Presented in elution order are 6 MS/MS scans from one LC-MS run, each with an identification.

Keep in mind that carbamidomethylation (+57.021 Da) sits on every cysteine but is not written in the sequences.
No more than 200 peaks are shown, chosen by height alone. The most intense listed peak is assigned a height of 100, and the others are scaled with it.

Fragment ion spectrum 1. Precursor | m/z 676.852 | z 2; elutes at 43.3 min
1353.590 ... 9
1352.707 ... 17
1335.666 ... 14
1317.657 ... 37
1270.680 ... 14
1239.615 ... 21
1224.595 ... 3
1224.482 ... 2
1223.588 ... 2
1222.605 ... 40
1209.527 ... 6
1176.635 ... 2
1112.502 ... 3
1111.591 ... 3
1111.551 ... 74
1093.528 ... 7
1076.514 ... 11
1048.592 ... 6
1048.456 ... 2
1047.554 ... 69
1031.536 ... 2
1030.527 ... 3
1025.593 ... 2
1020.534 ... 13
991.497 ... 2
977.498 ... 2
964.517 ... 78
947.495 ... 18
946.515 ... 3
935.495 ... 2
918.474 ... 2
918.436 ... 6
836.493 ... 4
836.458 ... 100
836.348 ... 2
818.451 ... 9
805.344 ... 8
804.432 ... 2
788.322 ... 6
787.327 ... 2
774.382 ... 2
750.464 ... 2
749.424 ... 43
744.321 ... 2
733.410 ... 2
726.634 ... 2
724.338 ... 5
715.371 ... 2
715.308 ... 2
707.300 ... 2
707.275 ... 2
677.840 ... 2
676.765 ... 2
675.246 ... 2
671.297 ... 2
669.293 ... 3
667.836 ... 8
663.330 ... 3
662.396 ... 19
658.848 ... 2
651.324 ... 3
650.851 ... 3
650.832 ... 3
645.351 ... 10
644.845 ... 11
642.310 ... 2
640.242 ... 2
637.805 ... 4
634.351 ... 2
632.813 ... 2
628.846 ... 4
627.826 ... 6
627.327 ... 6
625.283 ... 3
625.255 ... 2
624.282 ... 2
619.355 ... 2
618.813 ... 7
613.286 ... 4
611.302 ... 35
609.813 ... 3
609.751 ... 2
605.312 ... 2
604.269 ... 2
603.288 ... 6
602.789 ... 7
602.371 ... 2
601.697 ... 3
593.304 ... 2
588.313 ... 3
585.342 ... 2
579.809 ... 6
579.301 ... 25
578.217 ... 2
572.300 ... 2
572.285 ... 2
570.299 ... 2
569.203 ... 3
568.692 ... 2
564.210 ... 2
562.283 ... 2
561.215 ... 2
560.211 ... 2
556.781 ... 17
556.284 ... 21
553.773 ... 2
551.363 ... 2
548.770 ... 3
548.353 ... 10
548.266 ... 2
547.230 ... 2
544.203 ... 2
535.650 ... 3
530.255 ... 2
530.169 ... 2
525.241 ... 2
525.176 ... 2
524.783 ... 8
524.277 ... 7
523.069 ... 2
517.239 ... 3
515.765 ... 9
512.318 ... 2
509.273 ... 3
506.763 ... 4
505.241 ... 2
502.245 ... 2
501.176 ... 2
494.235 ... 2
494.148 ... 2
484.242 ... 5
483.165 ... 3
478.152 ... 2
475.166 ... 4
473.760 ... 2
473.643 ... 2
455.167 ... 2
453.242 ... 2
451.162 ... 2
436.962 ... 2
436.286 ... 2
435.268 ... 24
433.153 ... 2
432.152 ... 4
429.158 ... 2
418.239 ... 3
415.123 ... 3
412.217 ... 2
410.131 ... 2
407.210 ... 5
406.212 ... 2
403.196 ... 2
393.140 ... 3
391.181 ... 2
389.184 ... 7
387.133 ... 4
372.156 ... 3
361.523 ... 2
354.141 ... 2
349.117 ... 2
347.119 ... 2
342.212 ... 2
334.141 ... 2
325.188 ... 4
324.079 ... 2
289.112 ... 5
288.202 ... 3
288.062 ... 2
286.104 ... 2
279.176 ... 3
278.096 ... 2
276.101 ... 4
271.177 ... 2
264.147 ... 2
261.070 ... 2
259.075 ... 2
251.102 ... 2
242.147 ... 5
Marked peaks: 836.458 (y7); 964.517 (y8); 1111.551 (y9); 1047.554 (y9-CH4SO); 749.424 (y6); 1222.605 (y10-NH3); 611.302 (y10-H2O++); 435.268 (y3); 1239.615 (y10); 556.284 (y9++); 662.396 (y5); 947.495 (y8-NH3); 556.781 (y9++ isotope); 548.353 (y4); 818.451 (y7-H2O); 667.836 (parent-H2O++); 524.783 (y9-CH4SO++ isotope); 805.344 (b7); 524.277 (y9-CH4SO++); 1093.528 (y9-H2O); 389.184 (b3); 918.436 (b8); 788.322 (b7-NH3); 242.147 (b2); 289.112 (internal-SSN); 325.188 (b3-CH4SO); 276.101 (internal-QM[Oxidation]); 517.239 (b4); 946.515 (y8-H2O); 288.202 (y2); 372.156 (b3-NH3); 418.239 (y3-NH3); 271.177 (y2-NH3); 473.760 (y8-H2O++); 604.269 (b5); 453.242 (b4-CH4SO); 787.327 (b7-H2O); 1048.456 (b9-NH3)
Candidates:
1. LQM[Oxidation]QSSNIFLR (almost certain, 99%)
Mods: oxidation on M3
Neutral mass: 1351.689 Da

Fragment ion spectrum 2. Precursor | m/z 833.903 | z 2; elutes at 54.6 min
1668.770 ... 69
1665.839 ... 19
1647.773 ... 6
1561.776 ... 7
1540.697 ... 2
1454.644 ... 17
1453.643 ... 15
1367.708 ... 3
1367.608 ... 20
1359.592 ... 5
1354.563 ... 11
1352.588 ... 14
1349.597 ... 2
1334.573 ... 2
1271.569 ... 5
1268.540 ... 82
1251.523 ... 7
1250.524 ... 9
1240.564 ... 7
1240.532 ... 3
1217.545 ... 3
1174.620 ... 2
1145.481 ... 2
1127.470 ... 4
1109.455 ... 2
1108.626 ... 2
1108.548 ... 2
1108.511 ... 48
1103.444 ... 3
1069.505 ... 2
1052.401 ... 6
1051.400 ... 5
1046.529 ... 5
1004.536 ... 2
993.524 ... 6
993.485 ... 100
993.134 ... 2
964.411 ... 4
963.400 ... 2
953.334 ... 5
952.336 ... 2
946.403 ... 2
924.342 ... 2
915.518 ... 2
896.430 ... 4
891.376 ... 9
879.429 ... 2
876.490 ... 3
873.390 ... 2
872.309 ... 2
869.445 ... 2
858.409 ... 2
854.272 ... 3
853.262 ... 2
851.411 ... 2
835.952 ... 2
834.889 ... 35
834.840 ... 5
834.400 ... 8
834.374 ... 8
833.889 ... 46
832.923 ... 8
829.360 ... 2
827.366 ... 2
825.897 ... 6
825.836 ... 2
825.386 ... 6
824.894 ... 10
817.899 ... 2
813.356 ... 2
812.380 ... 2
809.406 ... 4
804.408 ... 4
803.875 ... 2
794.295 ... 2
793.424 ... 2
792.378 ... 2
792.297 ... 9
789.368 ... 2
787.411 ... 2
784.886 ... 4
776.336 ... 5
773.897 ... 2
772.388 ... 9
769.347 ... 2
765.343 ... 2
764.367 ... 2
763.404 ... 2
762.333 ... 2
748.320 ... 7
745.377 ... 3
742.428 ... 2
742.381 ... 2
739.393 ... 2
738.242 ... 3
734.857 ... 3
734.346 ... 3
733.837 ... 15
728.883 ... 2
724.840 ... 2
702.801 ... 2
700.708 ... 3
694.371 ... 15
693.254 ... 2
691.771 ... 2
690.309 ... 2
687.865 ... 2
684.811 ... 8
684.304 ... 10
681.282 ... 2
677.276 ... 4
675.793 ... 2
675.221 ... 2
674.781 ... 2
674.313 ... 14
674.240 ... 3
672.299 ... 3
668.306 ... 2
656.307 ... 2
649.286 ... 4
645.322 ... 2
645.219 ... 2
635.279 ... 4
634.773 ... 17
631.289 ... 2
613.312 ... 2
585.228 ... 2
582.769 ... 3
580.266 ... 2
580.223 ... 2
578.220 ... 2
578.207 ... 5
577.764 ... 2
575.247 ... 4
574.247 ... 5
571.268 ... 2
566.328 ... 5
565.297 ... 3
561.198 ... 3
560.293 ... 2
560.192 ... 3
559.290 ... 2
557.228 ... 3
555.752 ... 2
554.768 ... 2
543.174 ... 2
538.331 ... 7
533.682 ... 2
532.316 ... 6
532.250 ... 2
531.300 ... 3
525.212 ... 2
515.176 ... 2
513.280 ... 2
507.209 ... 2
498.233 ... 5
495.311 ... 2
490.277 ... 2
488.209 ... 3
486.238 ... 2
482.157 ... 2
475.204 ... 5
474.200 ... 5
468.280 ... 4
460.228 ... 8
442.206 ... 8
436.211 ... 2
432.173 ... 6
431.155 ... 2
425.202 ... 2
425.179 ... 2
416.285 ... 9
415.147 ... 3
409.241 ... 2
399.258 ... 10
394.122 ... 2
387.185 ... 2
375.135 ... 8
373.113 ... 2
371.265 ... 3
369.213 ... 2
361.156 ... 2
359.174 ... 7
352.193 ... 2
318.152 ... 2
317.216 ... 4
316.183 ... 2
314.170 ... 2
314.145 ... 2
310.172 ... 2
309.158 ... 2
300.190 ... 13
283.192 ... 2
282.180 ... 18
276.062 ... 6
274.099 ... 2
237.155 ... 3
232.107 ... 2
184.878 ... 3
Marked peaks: 993.485 (y9); 1268.540 (y11); 1108.511 (y10); 1367.608 (y12); 282.180 (b3-H2O); 634.773 (y11++); 733.837 (y13++); 694.371 (y6); 674.313 (b6); 300.190 (b3); 824.894 (parent-H2O++); 684.304 (y12++); 399.258 (b4); 1250.524 (y11-H2O); 416.285 (y4); 684.811 (y12++ isotope); 1251.523 (y11-H2O isotope); 359.174 (internal-VVC); 276.062 (internal-CD); 474.200 (internal-VVCD); 578.207 (internal-PSDYD); 809.406 (y7); 635.279 (y11++ isotope); 677.276 (internal-PSDYDV); 896.430 (y8); 317.216 (y3); 371.265 (a4); 314.170 (internal-DVV); 792.378 (y7-NH3); 656.307 (b6-H2O); 559.290 (b5); 724.840 (y13-H2O++); 1349.597 (y12-H2O); 373.113 (internal-CDP); 394.122 (internal-DYD); 675.793 (y12-NH3++)
Candidates:
1. VTVVCDPSDYDVVAK (almost certain, 99%)
Mods: only the fixed ones
Neutral mass: 1665.791 Da

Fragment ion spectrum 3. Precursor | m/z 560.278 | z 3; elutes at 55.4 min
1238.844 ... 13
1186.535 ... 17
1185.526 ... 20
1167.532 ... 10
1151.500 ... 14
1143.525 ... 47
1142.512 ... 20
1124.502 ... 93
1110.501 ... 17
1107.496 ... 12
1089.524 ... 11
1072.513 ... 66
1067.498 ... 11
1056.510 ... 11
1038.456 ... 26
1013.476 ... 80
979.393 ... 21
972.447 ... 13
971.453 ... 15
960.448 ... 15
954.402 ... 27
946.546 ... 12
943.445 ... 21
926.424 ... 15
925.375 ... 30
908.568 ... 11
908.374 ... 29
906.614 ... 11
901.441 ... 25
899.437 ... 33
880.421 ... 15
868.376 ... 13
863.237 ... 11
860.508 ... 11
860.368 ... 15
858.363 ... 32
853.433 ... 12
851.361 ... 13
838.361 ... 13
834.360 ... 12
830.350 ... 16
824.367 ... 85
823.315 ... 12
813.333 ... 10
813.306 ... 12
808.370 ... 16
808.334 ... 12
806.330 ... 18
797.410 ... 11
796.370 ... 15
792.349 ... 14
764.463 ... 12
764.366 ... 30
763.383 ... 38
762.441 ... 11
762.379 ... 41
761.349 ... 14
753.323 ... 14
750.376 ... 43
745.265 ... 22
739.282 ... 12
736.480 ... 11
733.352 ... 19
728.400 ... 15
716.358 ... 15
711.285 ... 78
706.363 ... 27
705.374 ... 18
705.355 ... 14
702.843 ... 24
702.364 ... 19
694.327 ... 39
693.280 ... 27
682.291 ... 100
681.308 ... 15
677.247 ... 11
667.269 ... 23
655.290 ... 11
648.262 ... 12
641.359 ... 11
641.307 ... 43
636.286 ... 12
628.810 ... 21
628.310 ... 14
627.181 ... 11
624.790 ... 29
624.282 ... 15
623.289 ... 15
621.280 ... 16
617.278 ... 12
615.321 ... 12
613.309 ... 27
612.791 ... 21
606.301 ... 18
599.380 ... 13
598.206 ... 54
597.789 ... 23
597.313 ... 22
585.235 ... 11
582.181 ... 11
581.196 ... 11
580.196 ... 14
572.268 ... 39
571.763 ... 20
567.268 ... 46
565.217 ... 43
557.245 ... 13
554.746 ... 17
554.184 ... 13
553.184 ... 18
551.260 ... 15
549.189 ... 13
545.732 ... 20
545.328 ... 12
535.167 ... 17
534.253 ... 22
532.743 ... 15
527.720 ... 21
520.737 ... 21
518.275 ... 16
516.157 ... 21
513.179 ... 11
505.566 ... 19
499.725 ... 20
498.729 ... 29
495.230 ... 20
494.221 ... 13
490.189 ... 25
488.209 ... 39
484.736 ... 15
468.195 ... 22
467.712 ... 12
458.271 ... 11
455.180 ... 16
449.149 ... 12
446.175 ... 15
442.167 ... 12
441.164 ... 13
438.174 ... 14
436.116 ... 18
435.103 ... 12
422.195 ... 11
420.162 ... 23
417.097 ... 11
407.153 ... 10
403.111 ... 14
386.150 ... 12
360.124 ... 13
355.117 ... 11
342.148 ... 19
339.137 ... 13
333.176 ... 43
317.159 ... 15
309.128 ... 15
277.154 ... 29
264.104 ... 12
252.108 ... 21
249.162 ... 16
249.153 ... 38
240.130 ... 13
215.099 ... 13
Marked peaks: 1124.502 (y10-H2O); 1013.476 (y9); 333.176 (y3); 762.379 (y7); 763.383 (y7 isotope); 899.437 (y8); 498.729 (y9-NH3++); 277.154 (b2); 628.810 (y11++ isotope); 1142.512 (y10); 571.763 (y10++); 249.162 (a2); 705.355 (y6); 628.310 (y11++); 545.328 (y5)
Candidates:
1. YLFIENHGCLVDAK (almost certain, 99%)
Mods: only the fixed ones
Neutral mass: 1677.812 Da

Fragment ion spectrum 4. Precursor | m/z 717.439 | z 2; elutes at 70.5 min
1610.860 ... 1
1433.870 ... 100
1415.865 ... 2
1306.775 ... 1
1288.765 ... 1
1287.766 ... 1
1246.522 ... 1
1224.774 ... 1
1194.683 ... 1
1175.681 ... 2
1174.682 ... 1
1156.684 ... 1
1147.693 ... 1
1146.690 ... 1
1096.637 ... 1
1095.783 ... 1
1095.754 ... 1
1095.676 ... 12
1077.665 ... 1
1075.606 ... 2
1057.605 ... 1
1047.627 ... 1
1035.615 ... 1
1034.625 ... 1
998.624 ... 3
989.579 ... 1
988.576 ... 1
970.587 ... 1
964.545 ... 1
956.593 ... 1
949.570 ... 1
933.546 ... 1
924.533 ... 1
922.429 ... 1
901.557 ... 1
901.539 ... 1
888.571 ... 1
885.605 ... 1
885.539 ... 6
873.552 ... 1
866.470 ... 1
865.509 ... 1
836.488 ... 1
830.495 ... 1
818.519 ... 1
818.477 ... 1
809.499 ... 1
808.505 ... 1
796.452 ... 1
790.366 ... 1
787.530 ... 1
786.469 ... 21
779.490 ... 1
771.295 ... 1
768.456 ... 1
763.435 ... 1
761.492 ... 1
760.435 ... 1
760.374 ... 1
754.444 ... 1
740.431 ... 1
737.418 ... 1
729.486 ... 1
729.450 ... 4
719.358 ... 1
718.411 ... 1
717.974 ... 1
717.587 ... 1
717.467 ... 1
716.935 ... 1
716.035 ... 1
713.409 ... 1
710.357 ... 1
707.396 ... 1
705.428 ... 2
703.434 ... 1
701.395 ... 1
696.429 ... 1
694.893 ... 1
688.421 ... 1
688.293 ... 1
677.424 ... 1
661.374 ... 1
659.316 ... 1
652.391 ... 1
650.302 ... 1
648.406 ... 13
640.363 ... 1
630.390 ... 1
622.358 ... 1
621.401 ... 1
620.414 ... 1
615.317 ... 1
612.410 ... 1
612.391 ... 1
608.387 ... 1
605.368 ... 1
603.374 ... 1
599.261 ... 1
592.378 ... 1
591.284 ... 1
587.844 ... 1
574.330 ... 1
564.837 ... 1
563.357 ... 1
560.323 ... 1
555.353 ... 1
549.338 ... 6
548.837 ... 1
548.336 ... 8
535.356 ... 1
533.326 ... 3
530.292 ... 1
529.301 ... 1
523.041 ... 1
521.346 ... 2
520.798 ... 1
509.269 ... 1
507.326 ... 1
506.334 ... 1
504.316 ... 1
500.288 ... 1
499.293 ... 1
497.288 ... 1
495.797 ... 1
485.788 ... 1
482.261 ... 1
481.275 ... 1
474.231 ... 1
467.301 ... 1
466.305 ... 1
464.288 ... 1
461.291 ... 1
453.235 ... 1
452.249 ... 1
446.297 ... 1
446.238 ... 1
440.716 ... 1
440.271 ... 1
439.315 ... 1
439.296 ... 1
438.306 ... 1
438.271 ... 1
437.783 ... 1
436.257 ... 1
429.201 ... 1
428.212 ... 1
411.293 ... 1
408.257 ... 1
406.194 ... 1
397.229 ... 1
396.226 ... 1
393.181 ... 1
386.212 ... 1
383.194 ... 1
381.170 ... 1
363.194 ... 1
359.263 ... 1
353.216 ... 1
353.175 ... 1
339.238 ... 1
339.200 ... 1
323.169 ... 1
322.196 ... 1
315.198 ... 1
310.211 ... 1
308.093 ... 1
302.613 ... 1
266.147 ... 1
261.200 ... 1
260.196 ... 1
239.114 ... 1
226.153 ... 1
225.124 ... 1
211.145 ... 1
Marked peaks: 1433.870 (parent); 786.469 (y8); 648.406 (b6); 1095.676 (y11); 548.336 (y11++); 885.539 (y9); 729.450 (y7); 533.326 (y5); 998.624 (y10); 705.428 (b7); 1075.606 (b11); 1077.665 (y11-H2O); 612.391 (y12++); 339.200 (b3); 620.414 (a6); 901.557 (b9); 548.837 (y11++ isotope); 563.357 (internal-PLVGPV); 768.456 (y8-H2O); 446.297 (y4); 1174.682 (b12); 1057.605 (b11-H2O); 1146.690 (a12); 339.238 (internal-KPL); 310.211 (internal-PLV); 1287.766 (b13); 873.552 (a9); 1288.765 (b13 isotope); 436.257 (b4); 529.301 (b11-H2O++); 988.576 (b10); 353.216 (b7++); 211.145 (internal-PL); 464.288 (internal-PLVGP); 1147.693 (a12 isotope); 485.788 (b10-H2O++); 408.257 (a4); 260.196 (y2); 438.306 (internal-VKPL); 630.390 (b6-H2O); 226.153 (internal-KP); 359.263 (y3); 1156.684 (b12-H2O); 587.844 (b12++)
Candidates:
1. [Gln->pyro-Glu]-QVKPLVGPVSSVLK (almost certain, 99%)
Mods: cyclisation to pyroglutamate on the N-terminus
Neutral mass: 1432.863 Da

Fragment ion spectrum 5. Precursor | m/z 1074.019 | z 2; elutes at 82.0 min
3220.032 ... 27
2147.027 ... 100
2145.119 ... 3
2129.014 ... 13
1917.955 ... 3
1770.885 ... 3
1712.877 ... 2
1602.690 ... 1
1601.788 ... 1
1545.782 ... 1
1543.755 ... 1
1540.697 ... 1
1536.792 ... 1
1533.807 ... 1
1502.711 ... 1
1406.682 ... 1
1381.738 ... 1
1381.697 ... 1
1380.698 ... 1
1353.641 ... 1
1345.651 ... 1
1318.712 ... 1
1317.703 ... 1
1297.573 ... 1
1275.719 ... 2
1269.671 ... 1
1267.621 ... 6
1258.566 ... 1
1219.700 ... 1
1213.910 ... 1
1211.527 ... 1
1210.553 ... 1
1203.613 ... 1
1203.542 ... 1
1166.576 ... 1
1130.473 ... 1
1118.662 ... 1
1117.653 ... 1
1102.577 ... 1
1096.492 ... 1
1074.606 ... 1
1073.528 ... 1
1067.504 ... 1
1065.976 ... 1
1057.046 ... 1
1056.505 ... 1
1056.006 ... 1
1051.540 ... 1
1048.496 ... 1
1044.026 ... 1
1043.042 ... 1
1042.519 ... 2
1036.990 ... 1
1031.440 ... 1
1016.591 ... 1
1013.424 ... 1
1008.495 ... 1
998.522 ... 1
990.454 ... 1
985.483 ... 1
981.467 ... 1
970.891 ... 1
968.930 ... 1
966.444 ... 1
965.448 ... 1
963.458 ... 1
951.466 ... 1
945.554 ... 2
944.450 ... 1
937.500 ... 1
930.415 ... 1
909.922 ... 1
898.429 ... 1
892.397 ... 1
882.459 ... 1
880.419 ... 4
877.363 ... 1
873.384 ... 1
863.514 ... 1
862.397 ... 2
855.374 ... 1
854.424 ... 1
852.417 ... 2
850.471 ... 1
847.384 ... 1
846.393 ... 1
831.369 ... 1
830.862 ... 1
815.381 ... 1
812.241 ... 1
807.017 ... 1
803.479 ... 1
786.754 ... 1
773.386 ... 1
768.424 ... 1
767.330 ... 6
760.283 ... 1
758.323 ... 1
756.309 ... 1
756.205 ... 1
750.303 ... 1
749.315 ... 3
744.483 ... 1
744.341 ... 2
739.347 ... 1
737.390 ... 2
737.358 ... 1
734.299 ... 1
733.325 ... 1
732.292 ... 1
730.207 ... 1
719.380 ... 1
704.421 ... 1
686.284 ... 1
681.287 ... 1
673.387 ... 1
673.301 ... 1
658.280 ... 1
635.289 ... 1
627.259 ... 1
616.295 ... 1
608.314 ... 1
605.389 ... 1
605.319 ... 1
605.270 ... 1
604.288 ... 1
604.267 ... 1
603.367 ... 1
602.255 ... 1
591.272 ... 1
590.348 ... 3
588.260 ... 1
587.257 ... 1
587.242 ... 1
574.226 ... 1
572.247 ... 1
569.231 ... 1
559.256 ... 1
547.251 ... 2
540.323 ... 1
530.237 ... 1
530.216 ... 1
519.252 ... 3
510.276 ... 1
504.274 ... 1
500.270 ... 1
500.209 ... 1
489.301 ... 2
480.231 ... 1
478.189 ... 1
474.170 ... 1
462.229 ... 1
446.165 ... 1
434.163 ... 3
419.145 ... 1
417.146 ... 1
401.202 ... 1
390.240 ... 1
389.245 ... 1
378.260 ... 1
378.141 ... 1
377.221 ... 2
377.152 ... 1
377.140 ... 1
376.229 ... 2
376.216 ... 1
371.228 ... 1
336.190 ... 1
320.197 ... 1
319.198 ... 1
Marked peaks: 2147.027 (parent); 1267.621 (y12); 767.330 (b7); 880.419 (b8); 749.315 (b7-H2O); 1917.955 (y18); 1770.885 (y17); 434.163 (b4); 590.348 (y6); 519.252 (a5); 862.397 (b8-H2O); 737.390 (y7); 547.251 (b5); 852.417 (a8); 489.301 (y5); 1381.697 (y13 isotope); 376.216 (y4); 587.242 (b6-NH3); 1051.540 (y10); 1166.576 (y11); 1380.698 (y13); 850.471 (y8); 937.500 (y9); 604.267 (b6); 1102.577 (y11-CH4SO); 530.216 (b5-NH3); 417.146 (b4-NH3); 981.467 (b9); 1096.492 (b10); 750.303 (b7-NH3); 1008.495 (y19-NH3++); 963.458 (b9-H2O); 673.387 (y7-CH4SO); 1210.553 (b11); 1543.755 (y14); 719.380 (y7-H2O); 319.198 (y3); 1297.573 (b12); 1203.613 (y12-CH4SO); 377.140 (b3); 1536.792 (y15-CH4SO)
Candidates:
1. NDFGLGYITDNSLM[Oxidation]TIGATK (almost certain, 99%)
Mods: oxidation on M14
Neutral mass: 2146.023 Da
Further peaks fit a co-eluting peptide: ATLDVDEEGTTAAAVTTIEIK, 2+, precursor 1074.54. Ions: 401.202 (b4); 500.270 (b5); 603.367 (y5); 704.421 (y6); 744.341 (b7); 803.479 (y7); 873.384 (b8); 945.554 (y9); 1016.591 (y10)

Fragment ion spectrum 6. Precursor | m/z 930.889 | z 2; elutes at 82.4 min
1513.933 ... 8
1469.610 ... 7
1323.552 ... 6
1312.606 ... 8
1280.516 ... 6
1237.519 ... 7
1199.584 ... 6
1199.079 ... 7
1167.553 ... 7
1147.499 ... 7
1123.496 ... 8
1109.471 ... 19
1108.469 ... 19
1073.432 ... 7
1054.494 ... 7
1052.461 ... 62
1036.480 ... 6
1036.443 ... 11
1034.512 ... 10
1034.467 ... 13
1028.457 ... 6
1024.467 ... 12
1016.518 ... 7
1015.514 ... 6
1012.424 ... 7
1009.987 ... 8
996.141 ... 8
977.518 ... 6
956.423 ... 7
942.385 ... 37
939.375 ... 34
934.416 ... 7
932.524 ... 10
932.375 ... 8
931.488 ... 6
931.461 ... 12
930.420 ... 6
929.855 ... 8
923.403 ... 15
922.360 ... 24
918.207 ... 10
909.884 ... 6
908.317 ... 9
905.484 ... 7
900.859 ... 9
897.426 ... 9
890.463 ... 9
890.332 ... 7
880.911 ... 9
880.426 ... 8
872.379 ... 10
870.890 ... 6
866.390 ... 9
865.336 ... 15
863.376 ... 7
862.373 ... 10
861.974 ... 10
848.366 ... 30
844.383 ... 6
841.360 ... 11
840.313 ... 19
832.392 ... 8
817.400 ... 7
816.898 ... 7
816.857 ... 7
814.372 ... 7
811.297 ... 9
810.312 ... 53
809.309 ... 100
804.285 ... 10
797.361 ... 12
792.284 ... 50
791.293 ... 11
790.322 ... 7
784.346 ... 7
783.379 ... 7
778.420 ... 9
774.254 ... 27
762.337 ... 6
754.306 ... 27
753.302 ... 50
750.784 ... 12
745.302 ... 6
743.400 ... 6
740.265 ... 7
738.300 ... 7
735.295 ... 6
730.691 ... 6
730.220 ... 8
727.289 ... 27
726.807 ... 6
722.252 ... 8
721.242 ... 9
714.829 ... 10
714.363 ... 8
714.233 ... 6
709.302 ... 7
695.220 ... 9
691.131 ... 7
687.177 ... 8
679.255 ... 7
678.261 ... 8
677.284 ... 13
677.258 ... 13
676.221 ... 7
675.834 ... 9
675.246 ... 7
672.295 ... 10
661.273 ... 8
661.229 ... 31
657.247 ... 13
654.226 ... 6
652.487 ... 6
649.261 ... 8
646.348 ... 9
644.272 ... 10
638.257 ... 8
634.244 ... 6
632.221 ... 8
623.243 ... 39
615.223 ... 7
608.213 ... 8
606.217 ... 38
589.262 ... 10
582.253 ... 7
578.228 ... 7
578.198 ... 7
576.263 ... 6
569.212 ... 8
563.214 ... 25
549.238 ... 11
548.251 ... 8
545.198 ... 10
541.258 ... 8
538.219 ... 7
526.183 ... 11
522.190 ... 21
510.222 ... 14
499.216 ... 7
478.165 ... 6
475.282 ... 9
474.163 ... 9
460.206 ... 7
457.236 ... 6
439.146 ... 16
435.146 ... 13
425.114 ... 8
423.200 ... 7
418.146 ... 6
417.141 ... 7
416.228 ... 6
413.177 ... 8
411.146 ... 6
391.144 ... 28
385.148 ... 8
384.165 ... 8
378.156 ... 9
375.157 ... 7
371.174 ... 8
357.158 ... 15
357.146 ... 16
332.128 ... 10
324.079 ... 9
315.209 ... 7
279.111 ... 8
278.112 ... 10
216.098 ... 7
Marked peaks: 809.309 (y7); 1052.461 (b8); 810.312 (y7 isotope); 753.302 (b6); 792.284 (y7-NH3); 623.243 (y5); 606.217 (y5-NH3); 939.375 (b7); 391.144 (b3); 754.306 (b6 isotope); 922.360 (parent-NH3++); 522.190 (y4); 1108.469 (y9); 1109.471 (y9 isotope); 439.146 (internal-CMF); 357.146 (y3-H2O); 1034.467 (b8-H2O); 1024.467 (a8); 791.293 (y7-H2O); 549.238 (internal-FSQW); 721.242 (y6-NH3); 1123.496 (b9); 375.157 (y3); 538.219 (b4); 735.295 (b6-H2O); 745.302 (y7-CH4SO); 1323.552 (y11)
Candidates:
1. VCMFSQWIADTM[Oxidation]QNN (almost certain, 99%)
Mods: oxidation on M12
Neutral mass: 1859.763 Da

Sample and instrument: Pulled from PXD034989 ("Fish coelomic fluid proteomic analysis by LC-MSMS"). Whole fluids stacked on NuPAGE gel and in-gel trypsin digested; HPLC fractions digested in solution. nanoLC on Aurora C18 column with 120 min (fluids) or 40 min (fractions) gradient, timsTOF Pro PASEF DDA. The proteins had been digested by trypsin. Mass spectrometer: timsTOF Pro.